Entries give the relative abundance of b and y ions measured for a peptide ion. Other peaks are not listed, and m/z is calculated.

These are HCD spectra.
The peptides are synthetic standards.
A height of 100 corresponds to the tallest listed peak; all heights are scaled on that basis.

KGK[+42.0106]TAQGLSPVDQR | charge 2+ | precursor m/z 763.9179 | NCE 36
<peaks>
• 175.119 / 10 "y1"
• 186.124 / 2 "b2"
• 303.178 / 100 "y2"
• 356.229 / 11 "b3"
• 418.204 / 2 "y3"
• 457.277 / 4 "b4"
• 528.314 / 7 "b5"
• 614.326 / 16 "y5"
• 656.373 / 6 "b6"
• 701.358 / 17 "y6"
• 713.394 / 1 "b7"
• 814.442 / 5 "y7"
• 826.478 / 4 "b8"
• 871.463 / 32 "y8"
• 913.510 / 5 "b9"
• 999.522 / 17 "y9"
• 1070.559 / 23 "y10"
• 1109.631 / 1 "b11"
• 1171.607 / 23 "y11"
• 1224.658 / 7 "b12"
• 1341.712 / 1 "y12"
• 1398.734 / 14 "y13"
</peaks>

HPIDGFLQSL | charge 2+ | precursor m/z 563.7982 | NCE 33
<peaks>
• 110.071 / 9 "immonium H"
• 132.102 / 38 "y1"
• 219.134 / 62 "y2"
• 235.119 / 18 "b2"
• 347.193 / 3 "y3"
• 348.203 / 3 "b3"
• 390.706 / 5 "b7++"
• 463.230 / 6 "b4"
• 520.251 / 13 "b5"
• 667.320 / 100 "b6"
• 780.404 / 59 "b7"
• 908.462 / 32 "b8"
• 995.495 / 7 "b9"
</peaks>

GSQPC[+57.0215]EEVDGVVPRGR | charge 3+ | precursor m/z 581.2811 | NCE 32
<peaks>
• 145.061 / 2 "b2"
• 273.119 / 1 "b3"
• 370.730 / 16 "y7++"
• 428.243 / 3 "y8++"
• 477.778 / 6 "y9++"
• 485.294 / 3 "y4"
• 542.299 / 9 "y10++"
• 584.363 / 2 "y5"
• 606.820 / 12 "y11++"
• 686.836 / 18 "y12++"
• 735.362 / 100 "y13++"
• 740.453 / 11 "y7"
• 855.480 / 1 "y8"
</peaks>

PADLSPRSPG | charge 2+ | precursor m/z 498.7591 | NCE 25
<peaks>
• 169.097 / 43 "b2"
• 173.092 / 6 "y2"
• 260.124 / 2 "y3"
• 284.124 / 54 "b3"
• 397.208 / 27 "b4"
• 412.717 / 4 "b8++"
• 416.225 / 2 "y4"
• 461.243 / 1 "b9++"
• 484.240 / 25 "b5"
• 513.278 / 72 "y5"
• 600.310 / 85 "y6"
• 713.394 / 36 "y7"
• 737.394 / 2 "b7"
• 824.426 / 4 "b8"
• 828.421 / 100 "y8"
• 899.458 / 54 "y9"
</peaks>

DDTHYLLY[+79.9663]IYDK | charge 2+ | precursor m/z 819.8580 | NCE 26
<peaks>
• 147.113 / 55 "y1"
• 262.140 / 16 "y2"
• 425.203 / 26 "y3"
• 469.168 / 64 "b4"
• 632.231 / 24 "b5"
• 654.307 / 47 "y9++"
• 704.831 / 87 "y10++"
• 762.345 / 17 "y11++"
• 781.317 / 18 "y5"
• 894.401 / 37 "y6"
• 1007.485 / 100 "y7"
• 1101.429 / 20 "b8"
• 1170.548 / 67 "y8"
• 1214.513 / 17 "b9"
</peaks>

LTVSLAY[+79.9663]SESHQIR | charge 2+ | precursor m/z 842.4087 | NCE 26
<peaks>
• 175.119 / 20 "y1"
• 215.139 / 16 "b2"
• 288.203 / 13 "y2"
• 314.207 / 2 "b3"
• 401.239 / 20 "b4"
• 416.262 / 12 "y3"
• 514.324 / 7 "b5"
• 553.320 / 12 "y4"
• 585.361 / 2 "b6"
• 585.751 / 12 "y9++"
• 640.353 / 20 "y5"
• 642.293 / 32 "y10++"
• 685.809 / 94 "y11++"
• 735.343 / 89 "y12++"
• 755.353 / 2 "b13++"
• 769.395 / 15 "y6"
• 785.867 / 35 "y13++"
• 828.390 / 3 "b7"
• 856.427 / 41 "y7"
• 1099.457 / 62 "y8"
• 1170.494 / 100 "y9"
• 1268.556 / 3 "b11"
• 1283.578 / 28 "y10"
• 1370.610 / 38 "y11"
• 1469.678 / 7 "y12"
• 1509.698 / 8 "b13"
</peaks>

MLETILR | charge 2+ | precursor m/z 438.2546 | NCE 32
<peaks>
• 175.119 / 20 "y1"
• 245.132 / 15 "b2"
• 288.203 / 6 "y2"
• 374.174 / 2 "b3"
• 401.287 / 7 "y3"
• 502.335 / 40 "y4"
• 631.377 / 100 "y5"
• 744.461 / 46 "y6"
</peaks>

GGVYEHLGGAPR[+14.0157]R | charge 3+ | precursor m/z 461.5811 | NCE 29
<peaks>
• 115.050 / 1 "b2"
• 175.119 / 3 "y1"
• 214.119 / 8 "b3"
• 314.188 / 8 "y6++"
• 370.730 / 11 "y7++"
• 377.182 / 1 "b4"
• 439.259 / 39 "y8++"
• 442.288 / 1 "y3"
• 503.781 / 45 "y9++"
• 585.312 / 100 "y10++"
• 627.369 / 4 "y6"
• 634.847 / 8 "y11++"
• 643.283 / 1 "b6"
• 740.453 / 2 "y7"
</peaks>

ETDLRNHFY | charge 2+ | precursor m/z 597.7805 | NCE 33
<peaks>
• 182.081 / 22 "y1"
• 231.098 / 4 "b2"
• 329.150 / 38 "y2"
• 425.222 / 22 "y6++"
• 433.709 / 58 "b7++"
• 466.208 / 5 "y3"
• 507.244 / 29 "b8++"
• 533.259 / 7 "y8++"
• 580.251 / 7 "y4"
• 615.310 / 9 "b5"
• 729.353 / 27 "b6"
• 736.353 / 11 "y5"
• 866.411 / 100 "b7"
• 964.464 / 21 "y7"
• 1013.480 / 4 "b8"
• 1065.511 / 8 "y8"
</peaks>

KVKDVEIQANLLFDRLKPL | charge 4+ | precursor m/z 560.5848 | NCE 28
<peaks>
• 132.102 / 15 "y1"
• 229.155 / 57 "y2"
• 350.205 / 14 "b6++"
• 406.747 / 39 "b7++"
• 444.769 / 7 "y7++"
• 470.777 / 21 "b8++"
• 476.617 / 10 "y12+++"
• 501.311 / 13 "y8++"
• 506.295 / 4 "b9++"
• 514.312 / 29 "y13+++"
• 557.853 / 19 "y9++"
• 563.317 / 10 "b10++"
• 570.361 / 8 "b5"
• 614.874 / 44 "y10++"
• 619.859 / 7 "b11++"
• 650.393 / 100 "y11++"
• 671.389 / 13 "y17+++"
• 699.404 / 39 "b6"
• 704.412 / 13 "y18+++"
• 714.422 / 92 "y12++"
• 770.964 / 23 "y13++"
• 812.488 / 12 "b7"
• 888.530 / 10 "y7"
• 1001.614 / 6 "y8"
</peaks>

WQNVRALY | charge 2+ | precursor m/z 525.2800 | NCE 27
<peaks>
• 182.081 / 18 "y1"
• 295.165 / 3 "y2"
• 315.145 / 19 "b2"
• 342.682 / 2 "b5++"
• 378.201 / 9 "b6++"
• 429.188 / 3 "b3"
• 432.240 / 2 "y7++"
• 434.743 / 7 "b7++"
• 522.303 / 10 "y4"
• 621.372 / 12 "y5"
• 684.358 / 3 "b5"
• 735.415 / 100 "y6"
• 755.395 / 11 "b6"
• 863.473 / 35 "y7"
• 868.479 / 12 "b7"
</peaks>

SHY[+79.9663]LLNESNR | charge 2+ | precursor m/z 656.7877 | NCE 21
<peaks>
• 175.119 / 13 "y1"
• 225.098 / 100 "b2"
• 376.194 / 26 "y3"
• 468.128 / 48 "b3"
• 505.237 / 19 "y4"
• 581.212 / 31 "b4"
• 613.272 / 25 "y9++"
• 619.279 / 54 "y5"
• 694.296 / 40 "b5"
• 732.363 / 32 "y6"
• 808.339 / 14 "b6"
• 845.448 / 49 "y7"
• 937.382 / 22 "b7"
• 1088.477 / 100 "y8"
</peaks>